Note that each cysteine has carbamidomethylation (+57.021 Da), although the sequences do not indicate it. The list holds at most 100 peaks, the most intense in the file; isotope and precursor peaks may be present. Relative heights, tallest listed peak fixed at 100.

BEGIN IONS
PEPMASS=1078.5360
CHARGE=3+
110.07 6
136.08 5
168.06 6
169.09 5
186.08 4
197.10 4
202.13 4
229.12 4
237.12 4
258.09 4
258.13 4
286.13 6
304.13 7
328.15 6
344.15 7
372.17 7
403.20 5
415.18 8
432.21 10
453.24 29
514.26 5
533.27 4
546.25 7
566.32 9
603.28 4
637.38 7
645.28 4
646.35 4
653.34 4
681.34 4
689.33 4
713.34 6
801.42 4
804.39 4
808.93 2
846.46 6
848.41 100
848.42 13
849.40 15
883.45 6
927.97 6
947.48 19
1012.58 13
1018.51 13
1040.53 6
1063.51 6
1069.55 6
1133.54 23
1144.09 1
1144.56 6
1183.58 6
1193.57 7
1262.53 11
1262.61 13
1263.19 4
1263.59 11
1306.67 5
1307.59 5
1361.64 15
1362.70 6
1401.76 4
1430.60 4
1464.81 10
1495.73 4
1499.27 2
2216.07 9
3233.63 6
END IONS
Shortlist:
- (-17.03)-QLLDLAQKHFSSLSGTYVEDAVPAFTPCR: 0.90
Mods: cyclisation to pyroglutamate on the N-terminus
Calculated mass: 3232.5863 Da
Error: -0.0 ppm
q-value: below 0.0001
Source protein: Cytochrome b-c1 complex subunit 1, mitochondrial (UQCRC1, A0A4X1T0P2)
Residues whose order the peaks leave open: Q1-D4, A6-L13, S14-Y17, V18-E19, P23-R29
Fragment assignments: 848.41: y(7); 453.24: b(4); 1133.54: y(10); 947.48: y(8); 1361.64: y(12); 1018.51: y(9); 1464.81: b(13); 566.32: b(5); 2216.07: b(20); 415.18: y(3)-NH3; 372.17: internal-HFS; 110.07: H immonium; 927.97: b(17)-H2O²⁺; 136.08: Y immonium; 229.12: internal-LD; 258.09: internal-PC; 681.34: y(12)²⁺; 804.39: y(14)-H2O²⁺; 1144.09: b(21)²⁺

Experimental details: Species of origin: Sus scrofa domesticus. Sample conditions: material: spermatozoa. Protease used: trypsin. The data come from TripleTOF 5600.